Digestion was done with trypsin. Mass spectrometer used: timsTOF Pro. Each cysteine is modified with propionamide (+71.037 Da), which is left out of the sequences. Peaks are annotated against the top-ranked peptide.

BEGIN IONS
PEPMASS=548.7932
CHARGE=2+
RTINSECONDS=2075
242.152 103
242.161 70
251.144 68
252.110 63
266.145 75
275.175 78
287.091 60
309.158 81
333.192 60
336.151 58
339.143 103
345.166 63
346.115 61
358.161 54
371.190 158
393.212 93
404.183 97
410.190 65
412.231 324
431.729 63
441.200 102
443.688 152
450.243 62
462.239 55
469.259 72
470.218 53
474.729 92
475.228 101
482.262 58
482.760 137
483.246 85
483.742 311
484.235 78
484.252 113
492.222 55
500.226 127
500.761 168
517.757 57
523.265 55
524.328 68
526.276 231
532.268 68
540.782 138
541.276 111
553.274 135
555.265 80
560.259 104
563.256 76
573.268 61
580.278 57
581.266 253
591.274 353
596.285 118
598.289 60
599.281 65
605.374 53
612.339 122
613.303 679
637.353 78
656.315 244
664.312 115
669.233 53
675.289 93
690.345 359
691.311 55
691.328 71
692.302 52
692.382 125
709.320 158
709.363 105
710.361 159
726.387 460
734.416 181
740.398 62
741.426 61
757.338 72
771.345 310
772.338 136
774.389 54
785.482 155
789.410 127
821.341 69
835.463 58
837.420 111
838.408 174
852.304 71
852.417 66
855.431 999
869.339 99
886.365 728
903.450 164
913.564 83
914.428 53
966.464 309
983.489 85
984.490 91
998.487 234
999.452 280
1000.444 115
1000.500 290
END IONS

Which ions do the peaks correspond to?
242.152 [b2], 275.175 [y2], 339.143 [SNH internal], 371.190 [b3], 412.231 [y3], 483.246 [y8-H2O(2+)], 483.742 [y8-NH3(2+)], 526.276 [y4], 596.285 [y5-NH3], 613.303 [y5], 709.363 [y6-NH3], 726.387 [y6], 837.420 [y7-H2O], 838.408 [y7-NH3], 855.431 [y7], 966.464 [y8-NH3], 983.489 [y8], 984.490 [y8 M+1]

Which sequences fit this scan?
1. LQELSNHQK | very strong

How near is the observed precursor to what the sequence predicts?
Using the theoretical m/z of 548.7909, one obtains an error of +4.2 ppm.

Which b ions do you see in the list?
b2 and b3.

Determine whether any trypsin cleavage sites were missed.
No missed sites.

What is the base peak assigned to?
mz=855.431; ion=y7; description=the last 7 residues (ELSNHQK), charge 1+